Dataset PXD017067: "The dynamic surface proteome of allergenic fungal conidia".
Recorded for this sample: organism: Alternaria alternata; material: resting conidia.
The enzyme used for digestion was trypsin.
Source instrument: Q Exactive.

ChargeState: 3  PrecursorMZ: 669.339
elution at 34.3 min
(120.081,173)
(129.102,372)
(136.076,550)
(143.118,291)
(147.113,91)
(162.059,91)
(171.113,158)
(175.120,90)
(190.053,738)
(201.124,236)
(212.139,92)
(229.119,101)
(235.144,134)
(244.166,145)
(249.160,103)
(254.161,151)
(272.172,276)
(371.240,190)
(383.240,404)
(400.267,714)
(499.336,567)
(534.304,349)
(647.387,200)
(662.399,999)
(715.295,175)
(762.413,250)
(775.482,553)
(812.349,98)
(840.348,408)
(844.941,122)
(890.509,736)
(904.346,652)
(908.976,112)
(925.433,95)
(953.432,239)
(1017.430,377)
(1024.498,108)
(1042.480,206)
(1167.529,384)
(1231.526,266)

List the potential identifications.
(+42.01)-M(+15.99)ENERGELVDLYVPRK
Match confidence: 99%

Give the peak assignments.
129.102 = y1-H2O, 136.076 = Imm-Y, 147.113 = y1, 162.059 = a1, 190.053 = b1, 201.124 = int. DL-CO, 229.119 = int. DL, 254.161 = int. PR, 383.240 = y3-NH3, 400.267 = y3, 499.336 = y4, 662.399 = y5, 775.482 = y6, 840.348 = b7-CH4SO, 890.509 = y7, 904.346 = b7, 908.976 = y15++, 953.432 = b8-CH4SO, 1017.430 = b8, 1167.529 = b10-CH4SO, 1231.526 = b10

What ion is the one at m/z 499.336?
The peak at m/z 499.336 is y4: the last 4 residues (VPRK), charge 1+.